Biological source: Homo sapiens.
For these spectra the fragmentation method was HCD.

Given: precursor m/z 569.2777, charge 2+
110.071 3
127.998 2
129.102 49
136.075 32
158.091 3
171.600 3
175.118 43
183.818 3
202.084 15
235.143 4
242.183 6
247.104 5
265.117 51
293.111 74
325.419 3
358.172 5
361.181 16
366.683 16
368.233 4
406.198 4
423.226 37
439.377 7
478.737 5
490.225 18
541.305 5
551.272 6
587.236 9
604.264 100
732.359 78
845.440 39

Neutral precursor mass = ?
The expression (m/z − 1.00728) × 2 evaluates to 1136.541 Da.

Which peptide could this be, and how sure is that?
YEIKNEADR
Assignment confidence: almost certain, 99%

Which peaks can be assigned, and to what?
Y immonium (136.075); y1-NH3 (158.091); y1 (175.118); int. IK (242.183); a2 (265.117); b2 (293.111); y6-NH3++ (358.172); y3 (361.181); y6++ (366.683); b3 (406.198); y7++ (423.226); y8-H2O++ (478.737); y4 (490.225); y5-NH3 (587.236); y5 (604.264); y6 (732.359); y7 (845.440)

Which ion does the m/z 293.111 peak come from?
The ion b2 accounts for m/z 293.111: the first 2 residues (YE), charge 1+.

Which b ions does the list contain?
b2 and b3.

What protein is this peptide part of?
Actin-related protein 2/3 complex subunit 3 (ARPC3, O15145), residues 58 to 66.

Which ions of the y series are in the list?
y1, y3, y4, y5, y6 and y7.